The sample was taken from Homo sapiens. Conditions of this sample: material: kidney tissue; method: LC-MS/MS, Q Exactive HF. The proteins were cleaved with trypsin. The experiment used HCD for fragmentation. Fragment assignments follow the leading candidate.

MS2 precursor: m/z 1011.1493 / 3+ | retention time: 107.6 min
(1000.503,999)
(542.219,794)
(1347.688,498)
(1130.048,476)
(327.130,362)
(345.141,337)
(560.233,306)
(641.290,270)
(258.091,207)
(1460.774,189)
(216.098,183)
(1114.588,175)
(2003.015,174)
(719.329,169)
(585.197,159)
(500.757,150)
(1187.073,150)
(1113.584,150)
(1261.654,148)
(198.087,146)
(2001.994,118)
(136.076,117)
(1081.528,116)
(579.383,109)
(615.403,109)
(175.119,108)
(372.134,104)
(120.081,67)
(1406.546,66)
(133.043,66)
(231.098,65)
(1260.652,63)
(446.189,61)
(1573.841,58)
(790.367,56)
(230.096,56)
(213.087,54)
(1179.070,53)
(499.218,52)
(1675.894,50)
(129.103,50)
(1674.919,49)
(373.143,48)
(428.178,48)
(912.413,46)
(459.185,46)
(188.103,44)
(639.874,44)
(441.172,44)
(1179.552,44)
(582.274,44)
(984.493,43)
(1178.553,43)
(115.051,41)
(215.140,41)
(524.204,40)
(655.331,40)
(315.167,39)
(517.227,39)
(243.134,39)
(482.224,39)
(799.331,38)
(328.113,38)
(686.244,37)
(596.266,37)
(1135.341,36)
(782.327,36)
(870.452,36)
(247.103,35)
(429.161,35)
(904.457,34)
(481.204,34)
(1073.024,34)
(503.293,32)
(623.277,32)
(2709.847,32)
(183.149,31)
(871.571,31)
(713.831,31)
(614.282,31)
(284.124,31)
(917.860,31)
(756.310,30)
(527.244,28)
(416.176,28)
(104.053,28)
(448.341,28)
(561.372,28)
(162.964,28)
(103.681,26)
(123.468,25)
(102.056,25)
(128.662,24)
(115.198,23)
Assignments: 175.119 y1 +R; 582.274 y4 +MFE; 719.329 y5 +H; 790.367 y6 +A; 1000.503 y8 +PL; 500.757 y8++; 1113.584 y9 +L; 1260.652 y10 +F; 1347.688 y11 +S; 1460.774 y12 +I; 1573.841 y13 +L; 1674.919 y14 +T; 2001.994 y17 +PDD; 1081.528 y18++ +C[Carbamidomethyl]; 1130.048 y19++ +P; 1187.073 y20++ +N; 115.051 b1 +[Carbamyl]-A; 216.098 b2 +T; 345.141 b3 +E; 459.185 b4 +N; 560.233 b5 +T; 1073.024 y18-NH3++; 1178.553 y20-NH3++; 198.087 b2-H2O; 327.130 b3-H2O; 441.172 b4-H2O; 542.219 b5-H2O; 641.290 b6-H2O; 756.310 b7-NH3; 188.103 a2; 213.087 int PD; 215.140 int TL; 230.096 int PC[Carbamidomethyl]-CO; 231.098 int TE; 258.091 int PC[Carbamidomethyl]; 315.167 int NTV; 328.113 int PDD; 372.134 int NPC[Carbamidomethyl]; 416.176 int HMF; 429.161 int PDDT; 446.189 int TENT; 585.197 int PC[Carbamidomethyl]PDD; 655.331 int PDDTLI; 686.244 int PC[Carbamidomethyl]PDDT; 102.056 E immonium; 104.053 M immonium; 120.081 F immonium; 133.043 C(cam) immonium; 1114.588 y9 13C
Proposed peptides:
1) [Carbamyl]-ATENTVNPC[Carbamidomethyl]PDDTLISFLPLAHMFER [99%]
Mods: carbamylation on the N-terminus and carbamidomethylation on C9
Share of listed intensity explained: 78%
Backbone bonds with an ion: 20 of 25
Organism: Homo sapiens
Measured neutral mass: 3030.426 Da
Residues whose order the peaks leave open: P10-D12, P19-L20, M23-E25